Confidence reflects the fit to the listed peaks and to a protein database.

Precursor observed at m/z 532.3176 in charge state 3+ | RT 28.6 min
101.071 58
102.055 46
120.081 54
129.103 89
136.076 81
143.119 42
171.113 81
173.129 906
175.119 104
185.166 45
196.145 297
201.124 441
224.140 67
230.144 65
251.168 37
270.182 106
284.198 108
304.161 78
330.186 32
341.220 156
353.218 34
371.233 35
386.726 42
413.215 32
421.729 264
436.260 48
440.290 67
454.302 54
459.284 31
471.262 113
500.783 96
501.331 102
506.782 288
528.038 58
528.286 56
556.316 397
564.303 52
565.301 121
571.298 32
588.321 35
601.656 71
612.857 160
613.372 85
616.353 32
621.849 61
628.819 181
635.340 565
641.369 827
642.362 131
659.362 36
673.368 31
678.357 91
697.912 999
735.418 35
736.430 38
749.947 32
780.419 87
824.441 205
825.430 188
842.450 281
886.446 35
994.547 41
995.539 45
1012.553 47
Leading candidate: TVIGLVAVPEDGRLR (near certain, 99%)
Modified residues: none
Molecular formula: C70H123N21O21
Error: +6.7 ppm
Bonds covered: 10 of 14
Source protein: Cell division protein FtsA (SAMN02745219_00166, A0A1M6AJ47)
Residues: 20-34
Measured neutral mass: 1593.931 Da
Order not fixed by the main ion series: T1-V2, P9-E10, G12-L14
Peak assignments:
101.071 58 ?
102.055 46 Imm-E
120.081 54 ?
129.103 89 ?
136.076 81 ?
143.119 42 int. IG-28
171.113 81 int. IG
173.129 906 a(2)
175.119 104 y(1)
185.166 45 ?
196.145 297 ?
201.124 441 b(2)
224.140 67 ?
230.144 65 ?
251.168 37 y(4)^2+
270.182 106 int. VIG
284.198 108 int. IGL
304.161 78 ?
330.186 32 ?
341.220 156 int. GLVA
353.218 34 b(4)-18
371.233 35 b(4)
386.726 42 ?
413.215 32 y(7)-17^2+
421.729 264 y(7)^2+
436.260 48 ?
440.290 67 ?
454.302 54 ?
459.284 31 ?
471.262 113 y(8)^2+
500.783 96 ?
501.331 102 y(4)
506.782 288 y(9)^2+
528.038 58 ?
528.286 56 ?
556.316 397 y(10)^2+
564.303 52 ?
565.301 121 ?
571.298 32 ?
588.321 35 ?
601.656 71 ?
612.857 160 y(11)^2+
613.372 85 ?
616.353 32 y(5)
621.849 61 ?
628.819 181 ?
635.340 565 ?
641.369 827 y(12)^2+
642.362 131 ?
659.362 36 ?
673.368 31 ?
678.357 91 ?
697.912 999 y(13)^2+
735.418 35 ?
736.430 38 ?
749.947 32 ?
780.419 87 ?
824.441 205 y(7)-18
825.430 188 y(7)-17
842.450 281 y(7)
886.446 35 ?
994.547 41 y(9)-18
995.539 45 y(9)-17
1012.553 47 y(9)

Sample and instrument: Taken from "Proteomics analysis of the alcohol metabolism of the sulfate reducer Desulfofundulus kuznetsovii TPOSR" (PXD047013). Species of origin: Desulfofundulus sp. TPOSR. Sample conditions: strain: TPOSR (DSM 110707); genome: GCF_011393055.1; material: cells; treatment: lactate (20 mM) as electron donor; time: mid-exponential phase. Cleaved with trypsin. The peptide ions were fragmented by HCD; the mass spectrometer was Orbitrap Exploris 480.